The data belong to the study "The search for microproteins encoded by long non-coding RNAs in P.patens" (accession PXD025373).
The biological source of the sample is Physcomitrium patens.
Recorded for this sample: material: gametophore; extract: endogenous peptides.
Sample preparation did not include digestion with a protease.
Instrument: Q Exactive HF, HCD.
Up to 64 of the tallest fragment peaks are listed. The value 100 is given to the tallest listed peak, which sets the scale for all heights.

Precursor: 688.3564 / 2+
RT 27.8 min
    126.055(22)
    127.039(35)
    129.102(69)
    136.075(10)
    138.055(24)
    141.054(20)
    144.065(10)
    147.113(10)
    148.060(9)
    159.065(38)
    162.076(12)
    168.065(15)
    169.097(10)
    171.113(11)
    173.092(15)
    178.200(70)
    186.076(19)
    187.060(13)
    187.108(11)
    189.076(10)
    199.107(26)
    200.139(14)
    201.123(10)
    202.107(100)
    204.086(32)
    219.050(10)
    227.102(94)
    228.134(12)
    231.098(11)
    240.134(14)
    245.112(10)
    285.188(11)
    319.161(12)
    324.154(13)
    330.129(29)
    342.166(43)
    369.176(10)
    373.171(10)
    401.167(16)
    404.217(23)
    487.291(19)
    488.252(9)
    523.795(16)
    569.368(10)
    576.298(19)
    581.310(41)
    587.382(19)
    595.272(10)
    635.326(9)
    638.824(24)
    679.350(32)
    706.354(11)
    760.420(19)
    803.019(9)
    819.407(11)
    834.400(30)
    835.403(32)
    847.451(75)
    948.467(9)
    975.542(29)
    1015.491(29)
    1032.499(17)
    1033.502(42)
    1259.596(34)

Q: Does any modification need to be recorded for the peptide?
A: No.

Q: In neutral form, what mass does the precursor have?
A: From (m/z − 1.00728) × 2 we get 1374.698 Da.

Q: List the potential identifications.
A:
  VDDAKSALSGLGDK - 0.99

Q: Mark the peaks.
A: y1 = 147.113 | y3 = 319.161 | y6 = 576.298 | y8 = 760.420 | y9 = 847.451 | y10 = 975.542 | y11²⁺ = 523.795 | y12²⁺ = 581.310 | y13²⁺ = 638.824 | b3 = 330.129 | b4 = 401.167 | y1-H2O = 129.102 | y2-NH3 = 245.112 | a2 = 187.108 | a4 = 373.171 | precursor-H2O²⁺ = 679.350 | GLG internal = 228.134

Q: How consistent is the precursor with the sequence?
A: Computed m/z 688.3568, giving -0.6 ppm error.

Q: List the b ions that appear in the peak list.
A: b3 and b4.